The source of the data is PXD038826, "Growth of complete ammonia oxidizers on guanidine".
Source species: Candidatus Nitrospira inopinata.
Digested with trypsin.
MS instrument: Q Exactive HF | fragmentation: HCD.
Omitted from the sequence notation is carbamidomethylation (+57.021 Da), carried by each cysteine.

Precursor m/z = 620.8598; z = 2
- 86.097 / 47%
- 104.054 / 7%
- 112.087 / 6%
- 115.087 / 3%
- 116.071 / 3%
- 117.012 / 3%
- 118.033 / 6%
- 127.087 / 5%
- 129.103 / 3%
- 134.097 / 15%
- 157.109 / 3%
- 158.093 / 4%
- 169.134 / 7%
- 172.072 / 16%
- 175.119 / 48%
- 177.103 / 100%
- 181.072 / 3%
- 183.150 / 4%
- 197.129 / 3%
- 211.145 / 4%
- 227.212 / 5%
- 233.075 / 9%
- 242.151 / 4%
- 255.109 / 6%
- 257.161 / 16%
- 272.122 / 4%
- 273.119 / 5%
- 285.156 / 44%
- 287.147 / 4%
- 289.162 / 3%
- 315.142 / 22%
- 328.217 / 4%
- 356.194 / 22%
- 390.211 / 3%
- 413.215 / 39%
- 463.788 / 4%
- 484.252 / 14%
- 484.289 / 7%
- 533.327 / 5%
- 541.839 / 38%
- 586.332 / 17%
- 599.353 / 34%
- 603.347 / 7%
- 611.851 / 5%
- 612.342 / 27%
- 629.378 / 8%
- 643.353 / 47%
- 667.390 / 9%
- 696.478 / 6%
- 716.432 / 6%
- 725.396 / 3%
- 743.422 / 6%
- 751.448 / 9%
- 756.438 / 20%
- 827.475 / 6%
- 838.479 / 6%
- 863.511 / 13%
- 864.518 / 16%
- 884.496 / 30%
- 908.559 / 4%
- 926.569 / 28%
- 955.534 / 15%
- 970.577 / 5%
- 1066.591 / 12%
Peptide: (+43.01)-DRPLLSLIDR [about even, 55%]
Marked peaks:
86.097,immonium L/I
112.087,immonium R-NH3
157.109,y_1-H2O
158.093,y_1-NH3
175.119,y_1
273.119,y_2-NH3
287.147,a_2
315.142,b_2
463.788,y_8²⁺
533.327,y_9-NH3²⁺
541.839,y_9²⁺
603.347,y_5
611.851,p-H2O²⁺
612.342,p-NH3²⁺
716.432,y_6
725.396,b_6
838.479,b_7
908.559,y_8-H2O
926.569,y_8
1066.591,b_9